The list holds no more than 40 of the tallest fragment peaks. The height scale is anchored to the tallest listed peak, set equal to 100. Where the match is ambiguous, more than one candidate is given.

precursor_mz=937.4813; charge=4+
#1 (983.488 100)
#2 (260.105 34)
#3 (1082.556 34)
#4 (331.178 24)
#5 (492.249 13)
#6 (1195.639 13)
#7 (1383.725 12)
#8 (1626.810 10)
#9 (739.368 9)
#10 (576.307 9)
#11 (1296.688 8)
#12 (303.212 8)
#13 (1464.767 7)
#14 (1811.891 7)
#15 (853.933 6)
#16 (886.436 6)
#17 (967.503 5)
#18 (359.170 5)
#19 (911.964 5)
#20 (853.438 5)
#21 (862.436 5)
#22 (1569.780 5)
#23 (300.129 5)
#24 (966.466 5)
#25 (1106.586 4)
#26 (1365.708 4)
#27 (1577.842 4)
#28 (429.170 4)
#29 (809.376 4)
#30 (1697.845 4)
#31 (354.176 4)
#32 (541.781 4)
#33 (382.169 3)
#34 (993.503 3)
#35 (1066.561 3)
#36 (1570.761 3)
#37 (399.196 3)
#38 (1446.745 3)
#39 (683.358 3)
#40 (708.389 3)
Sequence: MAGVGGQGVVTGSHILSTAVINAGGESTIVPFYGSEKR (90%)
PTMs: none
Bond coverage: 17 of 37
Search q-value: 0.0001
Protein's organism: Nitrospira moscoviensis
Matched peaks: y8 (983.488) | b3 (260.105) | y9 (1082.556) | a4 (331.178) | y8++ (492.249) | y10 (1195.639) | y12 (1383.725) | y15 (1626.810) | y6 (739.368) | y5 (576.307) | y11 (1296.688) | y2 (303.212) | y17 (1811.891) | b19-NH3++ (853.933) | y7 (886.436) | b4 (359.170) | b20++ (911.964) | b19-H2O++ (853.438) | b19++ (862.436) | y14 (1569.780) | int. GGQG (300.129) | y8-NH3 (966.466) | y12-H2O (1365.708) | y16 (1697.845) | y9++ (541.781) | b16-H2O (1446.745) | y12-H2O++ (683.358)

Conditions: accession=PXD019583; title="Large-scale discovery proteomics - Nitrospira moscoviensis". Species sampled: Nitrospira moscoviensis. Recorded for this sample: run type: fraction series; strain: M-1; genome: NZ_CP011801.1; material: cells; medium: NOB mineral salts medium with nitrite; setting: membrane bioreactor, steady state; extract: soluble protein fraction, high pH reversed-phase fractionated; fraction: high pH fraction 7. Digestion was done with trypsin. The peptides were measured on Q Exactive.